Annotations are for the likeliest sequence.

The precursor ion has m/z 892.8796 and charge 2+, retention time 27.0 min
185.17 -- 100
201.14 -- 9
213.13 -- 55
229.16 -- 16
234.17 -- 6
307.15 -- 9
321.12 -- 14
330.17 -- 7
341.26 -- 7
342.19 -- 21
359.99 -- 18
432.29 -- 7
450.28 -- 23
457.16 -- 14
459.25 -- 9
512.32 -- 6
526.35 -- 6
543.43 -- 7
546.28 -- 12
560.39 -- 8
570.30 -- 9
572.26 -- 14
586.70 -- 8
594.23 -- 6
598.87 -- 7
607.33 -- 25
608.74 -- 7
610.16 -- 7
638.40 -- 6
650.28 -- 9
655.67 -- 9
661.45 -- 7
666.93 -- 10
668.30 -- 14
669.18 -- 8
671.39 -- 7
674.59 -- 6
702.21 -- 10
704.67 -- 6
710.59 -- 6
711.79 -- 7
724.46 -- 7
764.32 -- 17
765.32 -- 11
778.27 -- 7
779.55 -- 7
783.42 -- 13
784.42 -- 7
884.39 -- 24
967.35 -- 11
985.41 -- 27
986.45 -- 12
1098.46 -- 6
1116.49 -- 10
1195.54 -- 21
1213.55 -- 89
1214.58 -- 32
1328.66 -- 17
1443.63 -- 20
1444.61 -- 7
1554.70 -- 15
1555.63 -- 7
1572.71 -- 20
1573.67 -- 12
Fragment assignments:
a2	185.17
b2	213.13
y2	234.17
y3	321.12
b3	342.19
y4-H2O	432.29
y4	450.28
b4	457.16
b5	572.26
y10^2+	607.33
y5-H2O	650.28
y5	668.30
y6	783.42
y6 13C	784.42
y7	884.39
y8-H2O	967.35
y8	985.41
y8 13C	986.45
y9-H2O	1098.46
y9	1116.49
y10-H2O	1195.54
y10	1213.55
y10 13C	1214.58
y11	1328.66
y12	1443.63
y12 13C	1444.61
y13-H2O	1554.70
y13	1572.71
y13 13C	1573.67
Candidates, best first:
* LVEDDPMTTDW[Dioxidation]ESSK (0.90)
Molecular formula: C74H113N17O32S
Precursor error: -0.7 ppm
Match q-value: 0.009
Source protein: Extracellular solute-binding protein family 1 (Ccel_2997, B8I8V9)
Protein's organism: Ruminiclostridium cellulolyticum
Observed mass: 1783.745 Da
Order not shown by the fragments: L1-V2, S14-K15

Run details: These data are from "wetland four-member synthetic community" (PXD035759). Recorded for this sample: organism: Ruminiclostridium cellulolyticum + Desulfovibrio vulgaris + Methanospirillum hungatei + Methanosaeta concilii; strain: H10 + Hildenborough + JF-1 + GP6; material: cells (quad-culture cell pellet); medium: modified VM medium with 10 g/L cellulose. Digestion enzyme: trypsin. Setup: LTQ Orbitrap Elite, HCD. Fragment tolerance: 0.5 m/z.